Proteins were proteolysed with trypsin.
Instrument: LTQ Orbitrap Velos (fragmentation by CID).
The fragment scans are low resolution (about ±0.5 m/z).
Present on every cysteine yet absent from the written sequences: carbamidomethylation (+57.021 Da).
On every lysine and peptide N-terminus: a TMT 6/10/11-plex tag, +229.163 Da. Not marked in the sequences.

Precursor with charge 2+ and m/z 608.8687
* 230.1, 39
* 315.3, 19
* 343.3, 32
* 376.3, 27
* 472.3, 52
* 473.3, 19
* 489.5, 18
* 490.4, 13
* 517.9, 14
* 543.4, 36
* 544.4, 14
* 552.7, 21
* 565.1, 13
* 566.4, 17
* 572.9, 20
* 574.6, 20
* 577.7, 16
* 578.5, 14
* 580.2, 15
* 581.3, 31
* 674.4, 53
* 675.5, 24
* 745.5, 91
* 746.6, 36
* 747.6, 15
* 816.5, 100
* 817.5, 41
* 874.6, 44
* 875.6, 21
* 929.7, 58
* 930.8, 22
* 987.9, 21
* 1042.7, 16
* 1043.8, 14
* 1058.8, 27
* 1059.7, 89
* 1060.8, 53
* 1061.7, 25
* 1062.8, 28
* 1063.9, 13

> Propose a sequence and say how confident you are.
LEAMAALLR
Est. probability: 0.99

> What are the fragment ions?
816.5 b6+; 745.5 y7+; 929.7 b7+; 674.4 y6+; 472.3 y4+ or b2+; 874.6 y8+; 817.5 b6+ isotope; 543.4 y5+ or b3+; 746.6 y7+ isotope; 343.3 b1+; 675.5 y6+ isotope; 930.8 b7+ isotope; 875.6 y8+ isotope; 315.3 a1+; 1042.7 b8+

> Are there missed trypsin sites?
The peptide contains none.